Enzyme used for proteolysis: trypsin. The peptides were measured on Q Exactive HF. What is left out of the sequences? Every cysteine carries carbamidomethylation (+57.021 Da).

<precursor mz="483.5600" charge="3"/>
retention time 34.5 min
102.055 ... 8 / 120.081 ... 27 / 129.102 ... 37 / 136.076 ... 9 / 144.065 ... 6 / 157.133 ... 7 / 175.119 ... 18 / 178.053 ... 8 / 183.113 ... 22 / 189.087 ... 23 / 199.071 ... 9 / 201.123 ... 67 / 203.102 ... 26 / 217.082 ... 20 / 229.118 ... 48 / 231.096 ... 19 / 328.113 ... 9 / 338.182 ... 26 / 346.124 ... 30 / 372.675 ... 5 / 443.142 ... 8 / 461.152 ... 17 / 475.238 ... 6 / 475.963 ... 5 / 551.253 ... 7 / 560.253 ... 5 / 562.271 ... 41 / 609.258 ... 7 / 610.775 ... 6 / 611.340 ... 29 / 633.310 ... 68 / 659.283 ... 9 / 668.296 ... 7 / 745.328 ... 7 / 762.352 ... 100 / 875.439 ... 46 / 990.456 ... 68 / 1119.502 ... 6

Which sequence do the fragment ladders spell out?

A neutral mass of 1447.658 Da follows from the precursor at m/z 483.5600 with charge 3+.

y ions: C-terminus first, starting mass water plus a proton (19.018):
y1 175.119: +156.101 = R
y2 338.182: +163.063 = Y
y3 475.238: +137.056 = H
y4 562.271: +87.033 = S
y5 633.310: +71.039 = A
y6 762.352: +129.042 = E
y7 875.439: +113.087 = L/I
y8 990.456: +115.017 = D
y9 1119.502: +129.046 = maybe E
From the final y ion to the full peptide (MH+): 329.16 = a gap, left open

Putting the steps together: (329.16 Da)(129.046 Da)DLEASHYR. This is not a full sequence. Any L could be I.

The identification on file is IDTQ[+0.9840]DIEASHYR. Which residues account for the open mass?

IDT accounts for the 329.16 gap (calc. 329.159).
Q[+0.9840] accounts for the 129.046 gap (calc. 129.043).
Total: 1447.658 Da calculated, 1447.658 Da from the precursor.

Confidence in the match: 99%
Fragment ions: [(102.055, "imm. E"), (136.076, "imm. Y"), (175.119, "y1"), (189.087, "DT-CO internal"), (199.071, "DT-H2O internal"), (201.123, "a2"), (203.102, "TQ[+0.9840]-CO internal"), (217.082, "DT internal"), (229.118, "b2"), (231.096, "TQ[+0.9840] internal"), (328.113, "DTQ[+0.9840]-H2O internal"), (338.182, "y2"), (346.124, "DTQ[+0.9840] internal"), (372.675, "y6-H2O^2"), (461.152, "DTQ[+0.9840]D internal"), (475.238, "y3"), (551.253, "y9-H2O^2"), (560.253, "y9^2"), (562.271, "y4"), (610.775, "y10^2"), (633.310, "y5"), (659.283, "y11-H2O^2"), (668.296, "y11^2"), (745.328, "y6-NH3"), (762.352, "y6"), (875.439, "y7"), (990.456, "y8"), (1119.502, "y9")]